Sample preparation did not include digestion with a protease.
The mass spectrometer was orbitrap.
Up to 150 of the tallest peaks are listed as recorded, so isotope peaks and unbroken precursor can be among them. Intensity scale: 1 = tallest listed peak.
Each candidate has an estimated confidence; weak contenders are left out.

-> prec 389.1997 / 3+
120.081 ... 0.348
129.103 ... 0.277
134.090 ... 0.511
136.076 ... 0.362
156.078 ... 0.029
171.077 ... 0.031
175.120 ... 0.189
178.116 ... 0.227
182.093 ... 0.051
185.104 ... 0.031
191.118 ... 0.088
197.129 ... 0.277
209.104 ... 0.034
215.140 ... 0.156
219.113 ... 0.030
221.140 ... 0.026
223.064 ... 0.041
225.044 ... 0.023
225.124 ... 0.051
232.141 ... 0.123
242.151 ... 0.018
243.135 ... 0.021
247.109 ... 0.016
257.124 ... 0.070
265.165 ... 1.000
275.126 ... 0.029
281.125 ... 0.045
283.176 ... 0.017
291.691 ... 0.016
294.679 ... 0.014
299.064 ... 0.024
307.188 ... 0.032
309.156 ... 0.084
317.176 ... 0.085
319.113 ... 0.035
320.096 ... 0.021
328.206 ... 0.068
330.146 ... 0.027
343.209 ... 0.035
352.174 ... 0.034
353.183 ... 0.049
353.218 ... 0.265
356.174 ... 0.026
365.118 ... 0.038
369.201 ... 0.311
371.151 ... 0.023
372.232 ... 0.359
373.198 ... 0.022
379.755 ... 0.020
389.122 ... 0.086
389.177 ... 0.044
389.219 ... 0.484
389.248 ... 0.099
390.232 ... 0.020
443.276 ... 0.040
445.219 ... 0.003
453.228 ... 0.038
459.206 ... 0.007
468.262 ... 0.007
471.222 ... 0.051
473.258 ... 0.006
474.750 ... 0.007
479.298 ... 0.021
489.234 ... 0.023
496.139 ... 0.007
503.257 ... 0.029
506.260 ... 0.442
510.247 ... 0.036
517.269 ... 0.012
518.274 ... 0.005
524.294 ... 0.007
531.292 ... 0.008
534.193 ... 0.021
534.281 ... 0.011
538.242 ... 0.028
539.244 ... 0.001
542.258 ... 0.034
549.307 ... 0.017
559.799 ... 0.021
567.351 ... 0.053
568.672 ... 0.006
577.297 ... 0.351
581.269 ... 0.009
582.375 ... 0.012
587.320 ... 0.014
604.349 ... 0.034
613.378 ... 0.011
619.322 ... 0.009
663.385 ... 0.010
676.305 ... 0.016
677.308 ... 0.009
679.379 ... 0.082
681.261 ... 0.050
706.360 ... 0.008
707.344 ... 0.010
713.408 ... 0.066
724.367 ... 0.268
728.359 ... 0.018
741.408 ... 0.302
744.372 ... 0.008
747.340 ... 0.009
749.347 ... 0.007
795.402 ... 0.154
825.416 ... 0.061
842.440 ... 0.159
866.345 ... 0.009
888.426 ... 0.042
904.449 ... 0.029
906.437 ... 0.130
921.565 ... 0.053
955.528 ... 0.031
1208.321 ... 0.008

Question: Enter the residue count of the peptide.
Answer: 10 residues in total.

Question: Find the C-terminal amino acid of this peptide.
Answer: Arginine [R].

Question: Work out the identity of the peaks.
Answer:
ion	m/z
imm. F	120.081
y1+	175.120
y3++	185.104
a2+	215.140
b2-H2O+	225.124
y2+	232.141
b2+	243.135
y3-NH3+	352.174
b3-H2O+	353.183
FAH internal	356.174
y3+	369.201
y4-NH3+	489.234
y4+	506.260
y5+	577.297
y6-NH3+	707.344
y6+	724.367
y7+	795.402
y8-NH3+	906.437

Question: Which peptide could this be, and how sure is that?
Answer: ELQAFAHHGR
Confidence: firm, 99%

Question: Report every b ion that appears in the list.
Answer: b2.

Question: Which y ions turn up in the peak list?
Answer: y1, y2, y3, y4, y5, y6 and y7.

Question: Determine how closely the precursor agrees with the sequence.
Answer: The calculated m/z comes out at 389.2002, for an error of -1.3 ppm.

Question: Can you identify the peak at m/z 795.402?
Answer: Peak at m/z 795.402, assigned y7+: the last 7 residues (AFAHHGR), charge 1+.